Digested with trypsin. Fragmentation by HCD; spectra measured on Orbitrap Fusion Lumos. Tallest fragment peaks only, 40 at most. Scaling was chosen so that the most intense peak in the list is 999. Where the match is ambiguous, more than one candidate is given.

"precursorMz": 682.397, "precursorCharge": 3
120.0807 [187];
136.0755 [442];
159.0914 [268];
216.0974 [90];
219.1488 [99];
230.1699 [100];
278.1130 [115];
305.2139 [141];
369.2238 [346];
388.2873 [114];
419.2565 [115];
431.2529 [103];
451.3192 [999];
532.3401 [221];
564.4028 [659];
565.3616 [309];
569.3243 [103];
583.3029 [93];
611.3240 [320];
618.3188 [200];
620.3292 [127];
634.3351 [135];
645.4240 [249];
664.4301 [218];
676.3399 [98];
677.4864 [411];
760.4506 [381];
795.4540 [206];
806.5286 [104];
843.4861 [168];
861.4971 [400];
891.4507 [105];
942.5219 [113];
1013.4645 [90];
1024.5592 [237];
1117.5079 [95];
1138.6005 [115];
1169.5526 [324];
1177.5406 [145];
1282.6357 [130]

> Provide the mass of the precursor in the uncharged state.
(m/z − 1.00728) × 3 = 2044.169 Da.

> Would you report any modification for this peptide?
Yes, list a TMTpro tag on the N-terminus and a TMTpro tag on K12.

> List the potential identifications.
#1 [+304.2071]-NLLDTYNTELLK[+304.2071] (very high)

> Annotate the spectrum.
136.08 immonium Y
216.10 internal-NT
278.11 internal-YN
305.21 intact tag
419.26 b1
451.32 y1
532.34 b2
564.40 y2
645.42 b3
677.49 y3
760.45 b4
806.53 y4
843.49 b5-H2O
861.50 b5
1024.56 b6
1138.60 b7

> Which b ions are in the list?
b1, b2, b3, b4, b5, b6 and b7.